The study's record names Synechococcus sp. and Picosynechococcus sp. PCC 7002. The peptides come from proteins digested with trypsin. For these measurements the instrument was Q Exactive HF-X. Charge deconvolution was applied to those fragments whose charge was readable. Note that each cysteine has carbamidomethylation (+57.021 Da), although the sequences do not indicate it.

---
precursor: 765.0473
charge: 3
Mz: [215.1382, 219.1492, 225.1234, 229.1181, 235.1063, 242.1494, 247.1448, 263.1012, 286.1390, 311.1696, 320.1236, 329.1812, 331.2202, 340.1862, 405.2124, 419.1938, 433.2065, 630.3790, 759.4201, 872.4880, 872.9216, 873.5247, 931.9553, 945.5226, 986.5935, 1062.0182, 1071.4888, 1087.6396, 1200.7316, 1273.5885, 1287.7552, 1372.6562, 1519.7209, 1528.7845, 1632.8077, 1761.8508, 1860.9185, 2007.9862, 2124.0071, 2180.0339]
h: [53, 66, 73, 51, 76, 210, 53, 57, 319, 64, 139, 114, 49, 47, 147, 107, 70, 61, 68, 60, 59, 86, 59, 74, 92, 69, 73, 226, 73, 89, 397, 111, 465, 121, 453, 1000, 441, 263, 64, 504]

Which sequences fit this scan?
IGDFVEIFVNAPLEECERR (prob. 99%)

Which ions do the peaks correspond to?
[(219.1492, "internal FV-CO"), (229.1181, "internal VE"), (235.1063, "internal DF-CO"), (247.1448, "internal FV"), (263.1012, "internal DF"), (286.1390, "b3"), (320.1236, "internal GDF"), (331.2202, "y2"), (340.1862, "internal PLE"), (405.2124, "a4"), (419.1938, "internal GDFV"), (433.2065, "b4"), (872.9216, "y14-NH3^2"), (1062.0182, "y17^2"), (1071.4888, "y8-NH3"), (1273.5885, "y10"), (1372.6562, "y11"), (1519.7209, "y12"), (1632.8077, "y13"), (1761.8508, "y14"), (1860.9185, "y15"), (2007.9862, "y16"), (2180.0339, "y18")]

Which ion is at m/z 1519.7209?
Peak at m/z 1519.7209, assigned y12: the last 12 residues (FVNAPLEECERR), charge 1+.

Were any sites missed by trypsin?
1 altogether: after R18.